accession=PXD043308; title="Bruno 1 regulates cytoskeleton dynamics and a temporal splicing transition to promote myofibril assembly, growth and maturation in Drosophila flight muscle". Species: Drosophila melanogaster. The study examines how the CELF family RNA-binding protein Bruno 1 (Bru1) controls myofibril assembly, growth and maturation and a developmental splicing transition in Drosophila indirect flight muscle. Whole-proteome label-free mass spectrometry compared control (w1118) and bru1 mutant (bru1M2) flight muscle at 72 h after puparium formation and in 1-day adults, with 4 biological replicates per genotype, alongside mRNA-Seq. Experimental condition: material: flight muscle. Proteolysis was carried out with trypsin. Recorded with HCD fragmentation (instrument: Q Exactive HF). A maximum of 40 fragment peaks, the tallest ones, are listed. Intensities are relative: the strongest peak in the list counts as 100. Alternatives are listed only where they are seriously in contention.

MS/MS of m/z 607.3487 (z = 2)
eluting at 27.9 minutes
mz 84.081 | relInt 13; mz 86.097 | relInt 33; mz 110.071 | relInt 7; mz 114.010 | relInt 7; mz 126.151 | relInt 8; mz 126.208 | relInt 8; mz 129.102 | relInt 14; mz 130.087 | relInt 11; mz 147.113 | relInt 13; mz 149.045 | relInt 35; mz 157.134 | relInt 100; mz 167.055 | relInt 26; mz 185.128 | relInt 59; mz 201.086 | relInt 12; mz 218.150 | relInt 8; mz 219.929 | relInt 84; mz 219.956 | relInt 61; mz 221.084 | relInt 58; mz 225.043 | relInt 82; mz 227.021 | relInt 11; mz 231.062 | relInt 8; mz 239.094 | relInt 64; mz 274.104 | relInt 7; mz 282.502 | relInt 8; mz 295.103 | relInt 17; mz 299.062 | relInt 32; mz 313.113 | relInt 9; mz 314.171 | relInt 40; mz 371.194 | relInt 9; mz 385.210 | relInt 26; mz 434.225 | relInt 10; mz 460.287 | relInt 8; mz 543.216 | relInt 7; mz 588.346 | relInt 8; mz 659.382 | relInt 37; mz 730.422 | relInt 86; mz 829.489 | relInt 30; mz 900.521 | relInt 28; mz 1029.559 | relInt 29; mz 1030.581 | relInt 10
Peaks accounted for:
84.081: Imm-K-NH3
86.097: Imm-L/I
129.102: y1-H2O
130.087: y1-NH3
147.113: y1
157.134: a2
185.128: b2
201.086: int. EA
218.150: y2
314.171: b3
371.194: int. EAVA
385.210: b4
460.287: y4
588.346: y5
659.382: y6
730.422: y7
829.489: y8
900.521: y9
1029.559: y10
Peptide: AIEAVAAQGK(+57.02)AK (confidence 0.75)